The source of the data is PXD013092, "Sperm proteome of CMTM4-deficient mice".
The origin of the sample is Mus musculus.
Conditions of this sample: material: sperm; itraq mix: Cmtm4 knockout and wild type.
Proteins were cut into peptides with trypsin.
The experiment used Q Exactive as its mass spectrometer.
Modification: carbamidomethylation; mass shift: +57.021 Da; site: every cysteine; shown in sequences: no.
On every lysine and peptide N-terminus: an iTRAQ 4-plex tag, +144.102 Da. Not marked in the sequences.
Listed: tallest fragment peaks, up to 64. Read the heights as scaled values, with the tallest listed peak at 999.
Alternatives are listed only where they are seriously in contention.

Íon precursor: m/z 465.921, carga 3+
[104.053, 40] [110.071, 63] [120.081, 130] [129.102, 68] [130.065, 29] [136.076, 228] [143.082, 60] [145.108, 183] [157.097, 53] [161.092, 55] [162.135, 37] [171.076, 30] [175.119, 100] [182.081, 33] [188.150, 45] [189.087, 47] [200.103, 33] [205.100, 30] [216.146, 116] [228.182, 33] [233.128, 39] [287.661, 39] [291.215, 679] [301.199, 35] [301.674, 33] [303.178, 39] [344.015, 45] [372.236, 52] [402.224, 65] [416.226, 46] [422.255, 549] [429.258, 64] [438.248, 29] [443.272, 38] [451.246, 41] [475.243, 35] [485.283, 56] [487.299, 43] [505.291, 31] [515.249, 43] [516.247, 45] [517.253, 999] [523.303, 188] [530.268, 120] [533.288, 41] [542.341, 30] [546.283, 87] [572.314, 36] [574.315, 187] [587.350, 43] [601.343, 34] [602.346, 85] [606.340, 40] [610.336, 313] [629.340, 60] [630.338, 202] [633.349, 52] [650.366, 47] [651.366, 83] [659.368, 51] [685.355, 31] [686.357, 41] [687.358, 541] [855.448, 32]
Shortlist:
* AWDIGVSTMK (99%)
Modified residues: only the fixed ones
Calculated monoisotopic mass: 1394.7472 Da
Matched intensity: 64%
Bond coverage: 9 of 9
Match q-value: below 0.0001
Protein match: Peptidyl-prolyl cis-trans isomerase FKBP5 (Fkbp5, Q64378)
Protein's organism: Mus musculus
Precursor neutral mass: 1394.741 Da
Order not shown by the fragments: none
Peaks accounted for: 104.053: imm M, 129.102: int GV-CO, 145.108: tag ion, 157.097: int GV, 161.092: int ST-CO, 171.076: int ST-H2O, 188.150: a1, 189.087: int ST, 216.146: b1, 291.215: y1, 402.224: b2, 422.255: y2, 505.291: y3-H2O, 517.253: b3, 523.303: y3, 602.346: a4, 610.336: y4, 630.338: b4, 659.368: a5, 687.358: b5, 855.448: b7-H2O